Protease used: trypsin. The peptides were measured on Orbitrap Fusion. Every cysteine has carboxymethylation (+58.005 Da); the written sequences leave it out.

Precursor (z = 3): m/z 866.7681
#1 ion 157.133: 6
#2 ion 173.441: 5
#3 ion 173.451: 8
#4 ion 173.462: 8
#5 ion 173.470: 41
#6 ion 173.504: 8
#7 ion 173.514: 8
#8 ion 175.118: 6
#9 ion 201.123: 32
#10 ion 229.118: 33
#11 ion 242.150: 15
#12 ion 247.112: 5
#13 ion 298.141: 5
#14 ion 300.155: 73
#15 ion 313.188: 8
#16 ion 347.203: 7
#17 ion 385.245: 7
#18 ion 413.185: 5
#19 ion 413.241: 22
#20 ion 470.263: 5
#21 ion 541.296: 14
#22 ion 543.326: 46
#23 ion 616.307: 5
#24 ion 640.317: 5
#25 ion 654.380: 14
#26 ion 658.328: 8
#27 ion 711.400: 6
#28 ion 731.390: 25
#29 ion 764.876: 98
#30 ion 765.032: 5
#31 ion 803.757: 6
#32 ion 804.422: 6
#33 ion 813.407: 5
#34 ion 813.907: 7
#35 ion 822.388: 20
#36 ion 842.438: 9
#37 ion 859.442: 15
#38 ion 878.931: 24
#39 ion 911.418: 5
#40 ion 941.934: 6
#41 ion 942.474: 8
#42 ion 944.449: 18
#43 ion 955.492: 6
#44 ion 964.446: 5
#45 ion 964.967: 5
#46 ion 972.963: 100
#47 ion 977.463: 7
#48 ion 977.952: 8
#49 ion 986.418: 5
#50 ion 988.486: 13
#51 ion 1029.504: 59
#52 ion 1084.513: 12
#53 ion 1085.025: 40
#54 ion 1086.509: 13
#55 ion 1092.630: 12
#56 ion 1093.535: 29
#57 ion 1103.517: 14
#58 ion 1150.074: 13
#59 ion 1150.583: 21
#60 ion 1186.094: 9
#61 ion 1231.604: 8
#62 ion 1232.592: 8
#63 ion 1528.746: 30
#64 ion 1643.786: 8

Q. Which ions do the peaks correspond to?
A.
972.96	y18^2+
764.88	y14^2+
300.16	b3
1029.50	y19^2+
543.33	y5
1085.03	y20-NH3^2+
229.12	b2
201.12	a2
1528.75	y14
1093.54	y20^2+
731.39	y7
878.93	y16^2+
413.24	b4
1150.58	b11-NH3
822.39	y15^2+
944.45	y17^2+
242.15	int. IQ
859.44	y8
1103.52	y10
654.38	b6
541.30	b5
1150.07	y21^2+
988.49	y9
1084.51	y20-H2O^2+
842.44	b8
1231.60	y11
1643.79	y15
313.19	int. AIQ
385.25	a4
347.20	y3
175.12	y1
711.40	b7
964.45	y18-NH3^2+
616.31	y11^2+
298.14	int. PAE

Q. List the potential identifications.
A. DLAIQLGMLDPAEKDEQGMPVTAR
Estimated probability: 99%